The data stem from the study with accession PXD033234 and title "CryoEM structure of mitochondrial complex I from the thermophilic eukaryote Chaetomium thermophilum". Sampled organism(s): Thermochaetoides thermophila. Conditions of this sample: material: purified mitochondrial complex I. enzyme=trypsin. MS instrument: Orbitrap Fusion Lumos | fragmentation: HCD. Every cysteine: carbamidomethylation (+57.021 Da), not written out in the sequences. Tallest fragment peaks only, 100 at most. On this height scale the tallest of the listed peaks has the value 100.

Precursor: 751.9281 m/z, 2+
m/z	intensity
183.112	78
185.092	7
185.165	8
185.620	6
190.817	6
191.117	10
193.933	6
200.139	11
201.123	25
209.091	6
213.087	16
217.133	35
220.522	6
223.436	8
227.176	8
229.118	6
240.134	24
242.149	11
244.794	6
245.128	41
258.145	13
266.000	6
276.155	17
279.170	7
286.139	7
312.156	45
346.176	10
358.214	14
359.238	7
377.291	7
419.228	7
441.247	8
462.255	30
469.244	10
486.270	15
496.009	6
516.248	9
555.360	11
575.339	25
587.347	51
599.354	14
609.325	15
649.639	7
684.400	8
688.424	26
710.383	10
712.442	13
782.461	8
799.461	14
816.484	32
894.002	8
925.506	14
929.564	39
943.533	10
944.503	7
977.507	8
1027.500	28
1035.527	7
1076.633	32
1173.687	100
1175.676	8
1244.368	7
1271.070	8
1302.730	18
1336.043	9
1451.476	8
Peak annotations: 276.155 is y2+ +EK, 462.255 is y4+ +SV, 575.339 is y5+ +L, 688.424 is y6+ +L, 816.484 is y7+ +Q, 929.564 is y8+ +L, 1076.633 is y9+ +F, 1173.687 is y10+ +P, 587.347 is y10++, 1302.730 is y11+ +E, 201.123 is b2+ +VT, 258.145 is y2-H2O+, 799.461 is y7-NH3+, 183.112 is b2-H2O+, 312.156 is b3-H2O+, 217.133 is PF-CO internal, 227.176 is LL internal, 229.118 is VE internal, 242.149 is LQ internal, 245.128 is PF internal, 358.214 is PFL internal, 486.270 is PFLQ internal, 599.354 is PFLQL internal, 712.442 is PFLQLL internal
Top hit: VTEPFLQLLSVEK (confidence 99%)
Modifications: none | Monoisotopic mass: 1501.8392 Da | Intensity explained: 65% | Bond coverage: 9 of 12 | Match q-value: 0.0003 | Protein: Putative integral membrane protein (CTHT_0001930, G0RZ72) | Neutral mass: 1501.842 Da